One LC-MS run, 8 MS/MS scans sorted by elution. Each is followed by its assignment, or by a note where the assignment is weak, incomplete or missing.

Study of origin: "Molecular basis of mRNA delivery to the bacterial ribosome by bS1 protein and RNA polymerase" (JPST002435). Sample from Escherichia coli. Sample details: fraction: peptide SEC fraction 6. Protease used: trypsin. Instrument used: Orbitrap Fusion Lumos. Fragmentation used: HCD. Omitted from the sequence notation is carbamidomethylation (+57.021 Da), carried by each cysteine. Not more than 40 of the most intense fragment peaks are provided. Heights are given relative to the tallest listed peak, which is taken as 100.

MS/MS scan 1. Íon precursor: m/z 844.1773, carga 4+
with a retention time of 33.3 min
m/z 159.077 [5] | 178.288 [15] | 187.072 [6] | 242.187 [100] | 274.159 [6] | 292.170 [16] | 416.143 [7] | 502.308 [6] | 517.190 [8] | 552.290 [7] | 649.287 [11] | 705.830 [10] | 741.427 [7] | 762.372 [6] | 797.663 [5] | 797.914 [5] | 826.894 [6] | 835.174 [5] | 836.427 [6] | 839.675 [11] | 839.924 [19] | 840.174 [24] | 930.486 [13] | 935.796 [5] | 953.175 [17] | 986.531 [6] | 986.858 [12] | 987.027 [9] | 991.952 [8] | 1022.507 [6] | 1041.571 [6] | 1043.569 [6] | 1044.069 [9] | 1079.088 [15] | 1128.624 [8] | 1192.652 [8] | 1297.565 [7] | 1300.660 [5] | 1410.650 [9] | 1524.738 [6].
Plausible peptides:
  DANDTGSTEVQVALLTAQIN[+0.9840]HLQGHFAEHKK	50%
  DANDTGSTEVQVALLTAQINHLQ[+0.9840]GHFAEHKK	20%
  DANDTGSTEVQVALLTAQ[+0.9840]INHLQGHFAEHKK	15%
Species: Escherichia coli
Measured neutral mass: 3372.680 Da
Fragment matches, assuming the first:
- 159.077: a2
- 187.072: b2
- 416.143: b4
- 517.190: b5
- 797.663: y29^4
- 797.914: y29^4 isotope
- 839.675: precursor-H2O^4
- 839.924: precursor-NH3^4
- 840.174: precursor-NH3^4 isotope
- 930.486: y16^2
- 953.175: y26^3
- 986.858: y27^3
- 987.027: y17^2
- 1043.569: y18^2
- 1044.069: y18^2 isotope
- 1079.088: y19^2
- 1128.624: y20^2
- 1192.652: y21^2

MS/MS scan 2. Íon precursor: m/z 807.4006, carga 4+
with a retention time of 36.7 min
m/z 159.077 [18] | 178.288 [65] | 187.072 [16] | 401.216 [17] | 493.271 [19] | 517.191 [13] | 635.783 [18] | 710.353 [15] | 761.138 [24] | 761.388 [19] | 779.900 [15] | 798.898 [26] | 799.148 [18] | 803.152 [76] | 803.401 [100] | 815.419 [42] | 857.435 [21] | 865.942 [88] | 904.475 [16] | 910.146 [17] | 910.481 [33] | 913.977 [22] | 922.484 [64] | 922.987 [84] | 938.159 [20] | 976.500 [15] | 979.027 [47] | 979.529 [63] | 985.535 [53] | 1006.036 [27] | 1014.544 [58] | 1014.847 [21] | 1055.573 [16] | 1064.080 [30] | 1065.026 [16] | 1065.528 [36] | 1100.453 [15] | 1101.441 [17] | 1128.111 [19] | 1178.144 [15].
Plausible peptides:
  DANDTGS[-18.0106]TEVQVALLTAQINHLQGHFAEHK	10%
  DANDTGST[-18.0106]EVQVALLTAQINHLQGHFAEHK	10%
  DANDTGSTE[-18.0106]VQVALLTAQINHLQGHFAEHK	10%
Measured neutral mass: 3225.573 Da
Fragment matches, assuming the first:
- 159.077: a2
- 187.072: b2
- 517.191: b5
- 779.900: y13^2
- 803.152: precursor-NH3^4
- 803.401: precursor-NH3^4 isotope
- 815.419: y14^2
- 857.435: y15-NH3^2
- 865.942: y15^2
- 913.977: y16-NH3^2
- 922.484: y16^2
- 922.987: y16^2 isotope
- 979.027: y17^2
- 979.529: y17^2 isotope
- 1006.036: y18-NH3^2
- 1014.544: y18^2
- 1055.573: y19-NH3^2
- 1064.080: y19^2
- 1100.453: b11
- 1128.111: y20^2

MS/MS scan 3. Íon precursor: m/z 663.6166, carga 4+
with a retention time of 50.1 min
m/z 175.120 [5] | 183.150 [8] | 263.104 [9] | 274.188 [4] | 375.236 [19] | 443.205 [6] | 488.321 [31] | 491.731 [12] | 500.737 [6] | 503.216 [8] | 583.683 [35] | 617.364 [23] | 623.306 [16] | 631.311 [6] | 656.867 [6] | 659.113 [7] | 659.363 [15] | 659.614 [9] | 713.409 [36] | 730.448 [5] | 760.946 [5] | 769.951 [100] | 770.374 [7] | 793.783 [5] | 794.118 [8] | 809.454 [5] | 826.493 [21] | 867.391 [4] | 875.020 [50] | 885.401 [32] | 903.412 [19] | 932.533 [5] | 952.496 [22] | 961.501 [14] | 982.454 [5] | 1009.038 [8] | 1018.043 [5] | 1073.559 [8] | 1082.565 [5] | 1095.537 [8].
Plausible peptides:
  EE[+14.0157]KPE[+14.0157]FDPILLRPVDDLELTVR	25%
  E[+14.0157]E[+14.0157]KPEFDPILLRPVDDLELTVR	25%
  E[+14.0157]EKPE[+14.0157]FDPILLRPVDDLELTVR	25%
Measured neutral mass: 2650.437 Da
Fragment matches, assuming the first:
- 175.120: y1
- 263.104: internal-FD
- 274.188: y2
- 375.236: y3
- 443.205: b7-H2O^2
- 488.321: y4
- 491.731: b8-H2O^2
- 500.737: b8^2
- 503.216: internal-PE[+14.0157]FD
- 583.683: y15^3
- 617.364: y5
- 623.306: b5-H2O
- 656.867: y11^2
- 659.113: precursor-H2O^4
- 659.363: precursor-NH3^4
- 659.614: precursor-NH3^4 isotope
- 713.409: y12^2
- 730.448: y6
- 760.946: y13-H2O^2
- 769.951: y13^2
- 770.374: b6-H2O
- 793.783: y20^3
- 794.118: y20^3 isotope
- 826.493: y14^2
- 875.020: y15^2
- 885.401: b7-H2O
- 903.412: b7
- 932.533: y16^2
- 952.496: b16-H2O^2
- 961.501: b16^2
- 982.454: b8-H2O
- 1009.038: b17-H2O^2
- 1018.043: b17^2
- 1073.559: b18-H2O^2
- 1082.565: b18^2
- 1095.537: b9-H2O

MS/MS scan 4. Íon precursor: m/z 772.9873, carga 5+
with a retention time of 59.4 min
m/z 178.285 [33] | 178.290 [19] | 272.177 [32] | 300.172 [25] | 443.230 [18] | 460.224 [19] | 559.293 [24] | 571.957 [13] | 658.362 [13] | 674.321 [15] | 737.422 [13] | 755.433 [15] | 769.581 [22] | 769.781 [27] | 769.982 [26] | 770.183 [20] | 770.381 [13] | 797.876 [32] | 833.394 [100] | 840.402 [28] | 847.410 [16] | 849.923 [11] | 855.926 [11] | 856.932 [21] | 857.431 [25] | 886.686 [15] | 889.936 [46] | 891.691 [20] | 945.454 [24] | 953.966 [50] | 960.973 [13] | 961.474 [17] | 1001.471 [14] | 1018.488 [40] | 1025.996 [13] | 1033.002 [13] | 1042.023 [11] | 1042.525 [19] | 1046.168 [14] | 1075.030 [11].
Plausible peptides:
  WLE[+14.0157]LGLTDE[+14.0157]EKQNQLEQLAEQYDELKHEFEK	15%
  WLE[+14.0157]LGLTDEE[+14.0157]KQNQLEQLAEQYDELKHEFEK	15%
  WLE[+14.0157]LGLTD[+14.0157]EEKQNQLEQLAEQYDELKHEFEK	5%
Measured neutral mass: 3859.900 Da
Fragment matches, assuming the first:
- 272.177: a2
- 300.172: b2
- 443.230: b3
- 769.581: precursor-NH3^5
- 769.781: precursor-NH3^5 isotope
- 769.982: precursor-NH3^5 2nd isotope
- 770.183: precursor-NH3^5 3rd isotope
- 797.876: y12^2
- 833.394: y13^2
- 840.402: y20^3
- 856.932: b14^2
- 857.431: b14^2 isotope
- 889.936: y14^2
- 945.454: y15-NH3^2
- 953.966: y15^2
- 1018.488: y16^2
- 1042.023: b17^2
- 1042.525: y8-NH3
- 1075.030: y17^2

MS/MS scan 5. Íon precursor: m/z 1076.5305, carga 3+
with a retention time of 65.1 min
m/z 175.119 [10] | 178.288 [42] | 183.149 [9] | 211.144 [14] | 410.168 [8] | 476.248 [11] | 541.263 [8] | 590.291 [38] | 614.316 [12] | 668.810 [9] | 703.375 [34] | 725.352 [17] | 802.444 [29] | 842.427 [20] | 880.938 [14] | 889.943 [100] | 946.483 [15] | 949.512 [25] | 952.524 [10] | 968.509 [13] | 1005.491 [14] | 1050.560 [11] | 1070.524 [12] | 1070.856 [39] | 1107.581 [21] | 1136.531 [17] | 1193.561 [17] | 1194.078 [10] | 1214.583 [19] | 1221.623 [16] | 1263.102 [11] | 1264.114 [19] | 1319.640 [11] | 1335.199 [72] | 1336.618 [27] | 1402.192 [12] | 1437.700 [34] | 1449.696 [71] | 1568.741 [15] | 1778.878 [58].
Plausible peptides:
  DIKEQEVYMGE[+14.0157]IPLMTDNGTFVINGTE[+14.0157]R	90%
Species: Escherichia coli
Measured neutral mass: 3226.570 Da
Fragment matches:
- 175.119: y1
- 183.149: internal-IP-CO
- 211.144: internal-IP
- 476.248: y4
- 590.291: y5
- 614.316: b5
- 668.810: b11^2
- 703.375: y6
- 725.352: b12^2
- 802.444: y7
- 842.427: b7
- 880.938: y16-H2O^2
- 889.943: y16^2
- 946.483: y17^2
- 949.512: y8
- 1005.491: b8
- 1050.560: y9
- 1070.524: precursor-H2O^3
- 1070.856: precursor-NH3^3
- 1107.581: y10
- 1136.531: b9
- 1193.561: b10
- 1221.623: y11
- 1263.102: b22^2
- 1319.640: b23^2
- 1336.618: b11
- 1437.700: y13
- 1449.696: b12
- 1568.741: y14
- 1778.878: y16

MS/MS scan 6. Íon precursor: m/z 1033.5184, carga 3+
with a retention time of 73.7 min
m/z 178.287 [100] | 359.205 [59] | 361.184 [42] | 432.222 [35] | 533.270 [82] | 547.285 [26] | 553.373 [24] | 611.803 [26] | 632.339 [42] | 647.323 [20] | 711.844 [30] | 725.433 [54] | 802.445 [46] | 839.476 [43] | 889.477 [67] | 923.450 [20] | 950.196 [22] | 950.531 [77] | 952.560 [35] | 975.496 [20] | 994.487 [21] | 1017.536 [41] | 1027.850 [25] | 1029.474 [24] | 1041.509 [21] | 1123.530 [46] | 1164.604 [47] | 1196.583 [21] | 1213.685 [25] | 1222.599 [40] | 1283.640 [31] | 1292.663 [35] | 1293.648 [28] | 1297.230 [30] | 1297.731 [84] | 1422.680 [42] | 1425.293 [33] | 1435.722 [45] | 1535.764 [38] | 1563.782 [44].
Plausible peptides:
  HEIISE[+14.0157]AEAEVAEIQE[+14.0157]QFQSGLVTAGER	30%
  HE[+14.0157]IISEAEAEVAEIQE[+14.0157]QFQSGLVTAGER	30%
  HEIISEAE[+14.0157]AEVAEIQE[+14.0157]QFQSGLVTAGER	30%
Species: Escherichia coli
Measured neutral mass: 3097.533 Da
Fragment matches, assuming the first:
- 361.184: y3
- 432.222: y4
- 533.270: y5
- 611.803: b11^2
- 632.339: y6
- 647.323: b12^2
- 711.844: b13^2
- 802.445: y8
- 889.477: y9
- 923.450: b8
- 994.487: b9
- 1017.536: y10
- 1027.850: precursor-NH3^3
- 1041.509: b18^2
- 1123.530: b10
- 1164.604: y11
- 1222.599: b11
- 1283.640: b23^2
- 1292.663: y12
- 1293.648: b12
- 1422.680: b13
- 1435.722: y13
- 1535.764: b14
- 1563.782: y14

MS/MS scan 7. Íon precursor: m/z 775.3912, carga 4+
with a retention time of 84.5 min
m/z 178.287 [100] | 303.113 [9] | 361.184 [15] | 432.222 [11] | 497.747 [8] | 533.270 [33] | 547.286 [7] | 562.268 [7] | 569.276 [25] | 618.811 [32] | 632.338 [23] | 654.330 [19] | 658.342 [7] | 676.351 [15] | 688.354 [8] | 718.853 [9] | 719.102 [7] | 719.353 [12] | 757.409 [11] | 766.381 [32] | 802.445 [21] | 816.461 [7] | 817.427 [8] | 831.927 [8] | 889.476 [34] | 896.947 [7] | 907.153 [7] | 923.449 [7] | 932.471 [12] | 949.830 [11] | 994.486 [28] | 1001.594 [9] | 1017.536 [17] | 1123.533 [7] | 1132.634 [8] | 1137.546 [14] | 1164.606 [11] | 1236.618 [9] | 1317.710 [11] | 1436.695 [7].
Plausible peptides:
  HEIISEAE[+14.0157]AE[+14.0157]VAEIQEQFQSGLVTAGER	30%
  HEIISE[+14.0157]AEAE[+14.0157]VAEIQEQFQSGLVTAGER	30%
  HE[+14.0157]IISEAEAE[+14.0157]VAEIQEQFQSGLVTAGER	30%
Species: Escherichia coli
Measured neutral mass: 3097.536 Da
Fragment matches, assuming the first:
- 361.184: y3
- 432.222: y4
- 497.747: b9^2
- 533.270: y5
- 569.276: b10^2
- 618.811: b11^2
- 632.338: y6
- 654.330: b12^2
- 718.853: b13^2
- 719.353: b13^2 isotope
- 802.445: y8
- 831.927: y15^2
- 889.476: y9
- 923.449: b8
- 994.486: b9
- 1017.536: y10
- 1137.546: b10
- 1164.606: y11
- 1236.618: b11
- 1436.695: b13

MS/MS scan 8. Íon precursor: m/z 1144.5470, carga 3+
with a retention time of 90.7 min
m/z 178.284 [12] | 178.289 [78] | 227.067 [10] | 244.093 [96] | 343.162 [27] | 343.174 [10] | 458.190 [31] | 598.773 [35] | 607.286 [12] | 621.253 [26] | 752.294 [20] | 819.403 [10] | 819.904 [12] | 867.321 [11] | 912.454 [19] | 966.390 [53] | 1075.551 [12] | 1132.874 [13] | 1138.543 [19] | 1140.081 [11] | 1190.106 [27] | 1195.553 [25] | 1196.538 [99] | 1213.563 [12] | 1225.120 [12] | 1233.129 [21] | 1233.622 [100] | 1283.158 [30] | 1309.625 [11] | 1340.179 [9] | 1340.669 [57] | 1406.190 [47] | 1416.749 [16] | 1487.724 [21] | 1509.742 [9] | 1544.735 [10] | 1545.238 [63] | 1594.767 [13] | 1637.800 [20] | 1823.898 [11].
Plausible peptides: no confident match
Measured neutral mass: 3430.619 Da